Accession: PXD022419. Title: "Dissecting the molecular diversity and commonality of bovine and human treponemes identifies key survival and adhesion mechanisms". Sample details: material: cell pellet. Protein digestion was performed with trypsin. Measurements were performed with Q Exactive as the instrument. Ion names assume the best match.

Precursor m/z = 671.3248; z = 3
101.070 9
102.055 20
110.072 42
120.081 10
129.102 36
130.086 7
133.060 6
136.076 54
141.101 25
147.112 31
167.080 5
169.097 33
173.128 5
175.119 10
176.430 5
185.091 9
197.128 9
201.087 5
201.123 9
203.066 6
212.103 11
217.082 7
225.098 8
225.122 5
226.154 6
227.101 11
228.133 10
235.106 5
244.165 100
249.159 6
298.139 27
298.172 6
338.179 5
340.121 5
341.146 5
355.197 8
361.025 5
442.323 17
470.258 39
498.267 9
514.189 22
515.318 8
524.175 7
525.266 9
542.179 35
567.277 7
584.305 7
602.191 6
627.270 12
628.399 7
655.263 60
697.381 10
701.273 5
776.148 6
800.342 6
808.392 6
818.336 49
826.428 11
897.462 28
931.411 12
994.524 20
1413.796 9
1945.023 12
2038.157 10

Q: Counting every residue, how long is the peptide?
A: Peptide length = 18 residues.

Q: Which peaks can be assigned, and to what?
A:
ion	m/z
y_1	147.112
y_2	244.165
y_4	470.258
y_5	584.305
y_6	697.381
y_7	826.428
y_8	897.462
y_9	994.524
b_2	203.066
b_5	542.179
b_6	655.263
b_7	818.336
b_8	931.411
y_1-H2O	129.102
y_1-NH3	130.086
y_2-H2O	226.154
y_3-H2O	355.197
y_5-NH3	567.277
b_5-H2O	524.175
a_5	514.189
a_6	627.270
internal-PA-CO	141.101
internal-SP-H2O	167.080
internal-PA	169.097
internal-IS-CO	173.128
internal-SP	185.091
internal-AE	201.087
internal-IS	201.123
internal-NP	212.103
internal-SH	225.098
internal-PE	227.101
internal-LN	228.133
internal-PAE	298.139
internal-SHL	338.179
internal-DSH	340.121
internal-NPE	341.146
internal-PAELN	525.266
immonium E	102.055
immonium H	110.072
immonium Y	136.076

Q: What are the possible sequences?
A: SDDSHLYISPAELNPEPK
Confidence: confident

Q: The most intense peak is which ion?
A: m/z: 244.165 | Ion: y_2 | Description: the last 2 residues (PK), charge 1+